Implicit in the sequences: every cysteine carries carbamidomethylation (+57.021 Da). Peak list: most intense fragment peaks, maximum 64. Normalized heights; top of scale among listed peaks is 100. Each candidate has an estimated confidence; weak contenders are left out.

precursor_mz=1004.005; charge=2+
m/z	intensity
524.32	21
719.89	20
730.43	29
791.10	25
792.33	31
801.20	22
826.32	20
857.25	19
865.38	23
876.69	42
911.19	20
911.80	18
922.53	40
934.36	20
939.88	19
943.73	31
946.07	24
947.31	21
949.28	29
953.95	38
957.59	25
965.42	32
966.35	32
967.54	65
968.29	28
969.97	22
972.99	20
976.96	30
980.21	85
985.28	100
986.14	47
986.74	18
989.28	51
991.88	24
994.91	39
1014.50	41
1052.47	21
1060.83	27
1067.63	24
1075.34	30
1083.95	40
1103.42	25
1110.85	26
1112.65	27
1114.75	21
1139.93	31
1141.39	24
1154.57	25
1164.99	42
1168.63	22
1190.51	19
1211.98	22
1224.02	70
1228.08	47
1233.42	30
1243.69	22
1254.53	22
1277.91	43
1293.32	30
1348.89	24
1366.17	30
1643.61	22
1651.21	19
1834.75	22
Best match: EIDDADALIEGIHEKPGGK (confidence 0.90)
Modifications: none
Calculated mass: 2005.9956 Da
Share of listed intensity explained: 13%
Bonds covered: 5 of 18
From protein: monodehydroascorbate reductase (NADH) (KP509_33G027500, A0A8T2QPE0)
Residues: 147-165
Species: Ceratopteris richardii
Measured neutral mass: 2005.995 Da
Stretches of unproven order: I2-D6, I9-E10, G11-K19
Peak labels:
b7: 730.43
y9: 922.53
y18²⁺: 939.88
p-H2O²⁺: 994.91
b10-H2O: 1067.63
y11: 1164.99
y12: 1277.91
y13: 1348.89

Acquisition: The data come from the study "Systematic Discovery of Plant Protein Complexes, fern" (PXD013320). In terms of species, the sample is from Ceratopteris richardii. The sample: run type: fraction series; material: frond extract; extract: native extract, size exclusion chromatography. Enzyme: trypsin. Instrument used: Orbitrap Fusion. MS2 resolution: low (0.5 m/z tolerance).